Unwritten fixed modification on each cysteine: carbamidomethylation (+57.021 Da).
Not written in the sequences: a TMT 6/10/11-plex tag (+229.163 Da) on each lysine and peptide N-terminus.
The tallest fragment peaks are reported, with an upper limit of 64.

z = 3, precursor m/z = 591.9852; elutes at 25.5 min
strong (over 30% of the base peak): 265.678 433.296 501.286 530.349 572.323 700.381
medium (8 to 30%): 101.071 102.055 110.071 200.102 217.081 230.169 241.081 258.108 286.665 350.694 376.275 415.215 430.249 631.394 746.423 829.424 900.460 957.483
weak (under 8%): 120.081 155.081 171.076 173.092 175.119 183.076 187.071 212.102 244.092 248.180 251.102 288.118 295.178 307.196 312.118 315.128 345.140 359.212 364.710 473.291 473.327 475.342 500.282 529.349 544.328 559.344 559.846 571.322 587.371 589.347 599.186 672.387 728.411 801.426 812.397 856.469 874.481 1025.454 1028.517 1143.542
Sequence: EAAAQEAGADTPGK
ID confidence: very high
Formula: C69[13C]8H126N18[15N]2O27
Precursor mass error: +1.5 ppm
Cleavages seen: 13 of 13
Taxon: Homo sapiens
Neutral mass: 1772.934 Da
Residues whose order the peaks leave open: none
Explained peaks:
- 101.071: imm(Q)
- 102.055: imm(E)
- 155.081: PG internal
- 187.071: AD internal
- 200.102: AQ internal
- 217.081: DT internal
- 230.169: cleaved tag
- 244.092: GAD internal
- 258.108: QE internal
- 265.678: y(3)++
- 288.118: ADT internal
- 307.196: y(4)-H2O++
- 315.128: AGAD internal
- 345.140: GADT internal
- 359.212: b(1)+
- 364.710: y(5)-H2O++
- 376.275: y(1)+
- 430.249: b(2)+
- 433.296: y(2)+
- 473.291: a(3)+
- 501.286: b(3)+
- 530.349: y(3)+
- 544.328: a(4)+
- 572.323: b(4)+
- 631.394: y(4)+
- 672.387: a(5)+
- 700.381: b(5)+
- 728.411: y(5)-H2O+
- 746.423: y(5)+
- 801.426: a(6)+
- 812.397: b(6)-NH3+
- 829.424: b(6)+
- 856.469: y(7)-H2O+
- 874.481: y(7)+
- 900.460: b(7)+
- 957.483: b(8)+
- 1028.517: b(9)+
- 1143.542: b(10)+

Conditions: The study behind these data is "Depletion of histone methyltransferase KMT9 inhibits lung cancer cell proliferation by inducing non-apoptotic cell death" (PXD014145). Species sampled: Homo sapiens. Experimental condition: strain: A549; material: cells; time: 3 days after transfection; medium: DMEM with 10% fetal calf serum; mixed conditions: siControl and siKMT9alpha knock-down, 4 replicates each. The protease used was trypsin. MS/MS on Q Exactive, fragmentation by HCD.